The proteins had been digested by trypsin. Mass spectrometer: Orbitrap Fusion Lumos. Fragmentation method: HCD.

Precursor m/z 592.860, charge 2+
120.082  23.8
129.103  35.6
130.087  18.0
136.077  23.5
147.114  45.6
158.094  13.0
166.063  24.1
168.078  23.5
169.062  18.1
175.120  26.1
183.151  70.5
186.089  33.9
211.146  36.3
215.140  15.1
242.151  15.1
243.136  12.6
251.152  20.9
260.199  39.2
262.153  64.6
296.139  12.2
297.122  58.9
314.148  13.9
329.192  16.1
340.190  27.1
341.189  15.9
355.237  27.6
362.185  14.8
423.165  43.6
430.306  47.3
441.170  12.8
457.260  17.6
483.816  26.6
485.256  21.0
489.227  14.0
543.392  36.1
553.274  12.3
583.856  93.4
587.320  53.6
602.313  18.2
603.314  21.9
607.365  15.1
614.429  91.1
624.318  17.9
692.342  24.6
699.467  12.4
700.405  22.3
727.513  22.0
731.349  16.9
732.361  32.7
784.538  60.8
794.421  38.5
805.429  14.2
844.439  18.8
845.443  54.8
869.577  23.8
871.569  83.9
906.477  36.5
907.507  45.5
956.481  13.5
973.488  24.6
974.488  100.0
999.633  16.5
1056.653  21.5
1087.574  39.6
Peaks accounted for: 147.114 -> y1 | 260.199 -> y2 | 430.306 -> y4 | 543.392 -> y5 | 614.429 -> y6 | 727.513 -> y7 | 784.538 -> y8 | 871.569 -> y9 | 999.633 -> y10 | 1056.653 -> y11 | 186.089 -> b2 | 314.148 -> b3 | 129.103 -> y1-H2O | 130.087 -> y1-NH3 | 168.078 -> b2-H2O | 169.062 -> b2-NH3 | 296.139 -> b3-H2O | 297.122 -> b3-NH3 | 553.274 -> b6-H2O | 624.318 -> b7-H2O | 794.421 -> b9-H2O | 907.507 -> b10-H2O | 158.094 -> a2 | 583.856 -> parent-H2O^2 | 242.151 -> int(GIA) | 355.237 -> int(GIAL)
Rank 1: QGQSGIALGLIK
Estimated confidence: firm, 99%
Could also be: none
Modifications: none | Calculated mass: 1183.6925 Da | Bonds covered: 10 of 11 | Neutral mass: 1183.705 Da